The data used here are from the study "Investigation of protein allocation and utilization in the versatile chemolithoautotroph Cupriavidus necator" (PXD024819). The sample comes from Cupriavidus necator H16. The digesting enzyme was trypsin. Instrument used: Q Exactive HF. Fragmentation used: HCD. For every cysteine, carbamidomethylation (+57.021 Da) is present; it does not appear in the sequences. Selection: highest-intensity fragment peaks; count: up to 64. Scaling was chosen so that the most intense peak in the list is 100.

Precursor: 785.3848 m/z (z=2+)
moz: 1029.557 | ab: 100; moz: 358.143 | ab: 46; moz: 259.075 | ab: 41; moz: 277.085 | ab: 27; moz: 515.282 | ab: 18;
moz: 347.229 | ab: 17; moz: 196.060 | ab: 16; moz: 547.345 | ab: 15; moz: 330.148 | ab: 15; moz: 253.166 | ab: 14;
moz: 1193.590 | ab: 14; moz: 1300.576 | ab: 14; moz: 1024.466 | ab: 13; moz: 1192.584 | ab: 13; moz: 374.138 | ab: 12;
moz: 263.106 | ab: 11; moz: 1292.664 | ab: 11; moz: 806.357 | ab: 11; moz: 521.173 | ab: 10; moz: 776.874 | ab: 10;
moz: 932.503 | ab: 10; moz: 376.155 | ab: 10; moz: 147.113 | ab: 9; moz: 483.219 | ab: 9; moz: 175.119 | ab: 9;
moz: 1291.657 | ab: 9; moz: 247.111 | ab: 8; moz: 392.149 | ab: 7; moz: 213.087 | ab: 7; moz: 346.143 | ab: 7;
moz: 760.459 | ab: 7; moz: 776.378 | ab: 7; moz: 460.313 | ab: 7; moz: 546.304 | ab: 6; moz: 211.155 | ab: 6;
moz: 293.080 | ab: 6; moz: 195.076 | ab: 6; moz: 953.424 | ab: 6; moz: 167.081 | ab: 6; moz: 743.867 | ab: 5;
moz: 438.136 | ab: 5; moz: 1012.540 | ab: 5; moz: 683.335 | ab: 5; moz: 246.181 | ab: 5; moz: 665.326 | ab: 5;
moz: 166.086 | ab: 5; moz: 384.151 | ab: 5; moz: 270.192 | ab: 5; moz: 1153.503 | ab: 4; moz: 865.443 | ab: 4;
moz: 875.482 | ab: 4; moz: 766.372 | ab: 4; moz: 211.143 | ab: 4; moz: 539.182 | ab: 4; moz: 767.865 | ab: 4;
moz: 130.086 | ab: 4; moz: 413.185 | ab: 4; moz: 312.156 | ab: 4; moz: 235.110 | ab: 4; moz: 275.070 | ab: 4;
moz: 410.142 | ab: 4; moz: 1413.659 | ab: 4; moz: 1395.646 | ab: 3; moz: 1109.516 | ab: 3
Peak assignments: 175.119 (y1), 806.357 (y8), 953.424 (y9), 1024.466 (y10), 1153.503 (y11), 1300.576 (y12), 270.192 (b2), 546.304 (b4), 1109.516 (b10), 1395.646 (b13), 253.166 (b2-NH3), 776.378 (precursor-H2O(2+)), 776.874 (precursor-NH3(2+))
What it could be:
1) LRFEAFGCAGQASR, very strong
Modified residues: only the fixed ones | Molecular formula: C67H104N22O20S | Precursor error: +2.1 ppm | Share of listed intensity explained: 16% | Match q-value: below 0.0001 | Source protein: Fructose-bisphosphate aldolase, chromosomal (cbbAC, Q59100) | Location: 318-331 | Species: Cupriavidus necator | Precursor neutral mass: 1568.755 Da | Order not shown by the fragments: L1-R2, G7-G10, Q11-S13